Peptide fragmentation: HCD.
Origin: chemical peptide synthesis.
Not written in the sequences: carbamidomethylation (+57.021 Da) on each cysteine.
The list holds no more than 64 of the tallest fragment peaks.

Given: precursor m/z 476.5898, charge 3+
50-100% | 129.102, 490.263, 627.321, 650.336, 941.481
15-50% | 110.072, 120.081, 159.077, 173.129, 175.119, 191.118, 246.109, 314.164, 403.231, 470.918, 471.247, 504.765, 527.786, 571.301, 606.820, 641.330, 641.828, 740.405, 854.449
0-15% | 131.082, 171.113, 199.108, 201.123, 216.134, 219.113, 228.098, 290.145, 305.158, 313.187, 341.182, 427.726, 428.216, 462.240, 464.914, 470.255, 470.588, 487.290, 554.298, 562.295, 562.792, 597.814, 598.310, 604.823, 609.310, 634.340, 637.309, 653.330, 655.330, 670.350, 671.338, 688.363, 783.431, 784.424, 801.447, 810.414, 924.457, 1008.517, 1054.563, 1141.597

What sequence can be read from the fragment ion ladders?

Neutral precursor mass: 1426.748 Da, from m/z 476.5898 at charge 3+.

Take water plus a proton (19.018) as the start and read the y series from the C-terminus:
y1 175.119: +156.101 = R
y2 290.145: +115.026 = D
y3 403.231: +113.086 = L/I
y4 490.263: +87.032 = S
y5 627.321: +137.058 = H
y6 740.405: +113.084 = L/I
y7 854.449: +114.044 = N
y8 941.481: +87.032 = S
y9 1054.563: +113.082 = L/I
y10 1141.597: +87.034 = S
Subtracting the last y ion from MH+: 286.16 = an unassigned stretch

In the b series, reading runs from the N-terminus and begins at a proton (1.007):
b2 216.134: +215.127 = perhaps K + S (order unknown)
b? 487.290: +271.156 = an unassigned stretch
b? 688.363: +201.073 = perhaps N + S (order unknown)
b? 801.447: +113.084 = L/I

Across the two ladders, b 216.134 to the complement of y 1141.597: 71.03 = A

Partial sequence: [215.127 Da]ASLSNLHSLDR. Leu and Ile weigh the same, so both are written L.

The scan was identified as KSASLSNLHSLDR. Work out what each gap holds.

KS accounts for the 215.127 gap (calc. 215.127).
Total: 1426.753 Da calculated, 1426.748 Da from the precursor.

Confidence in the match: very high
Annotated peaks:
immonium H: 110.072
SA-CO internal: 131.082
SA internal: 159.077
SL-CO internal: 173.129
y(1)+: 175.119
b(2)-NH3+: 199.108
SL internal: 201.123
b(2)+: 216.134
SAS-H2O internal: 228.098
SAS internal: 246.109
y(2)+: 290.145
y(5)-H2O++: 305.158
y(5)++: 314.164
y(3)+: 403.231
y(7)++: 427.726
y(8)-H2O++: 462.240
parent-H2O+++: 470.588
parent-NH3+++: 470.918
y(8)++: 471.247
b(5)+: 487.290
y(4)+: 490.263
b(10)-NH3++: 504.765
y(9)++: 527.786
y(10)-H2O++: 562.295
y(10)-NH3++: 562.792
y(10)++: 571.301
y(11)-H2O++: 597.814
y(11)-NH3++: 598.310
y(11)++: 606.820
y(5)-H2O+: 609.310
y(5)+: 627.321
y(12)-H2O++: 641.330
y(12)-NH3++: 641.828
y(12)++: 650.336
b(7)-H2O+: 670.350
b(7)-NH3+: 671.338
b(7)+: 688.363
y(6)+: 740.405
b(8)-H2O+: 783.431
b(8)-NH3+: 784.424
b(8)+: 801.447
y(7)+: 854.449
y(8)-NH3+: 924.457
y(8)+: 941.481
b(10)-NH3+: 1008.517
y(9)+: 1054.563
y(10)+: 1141.597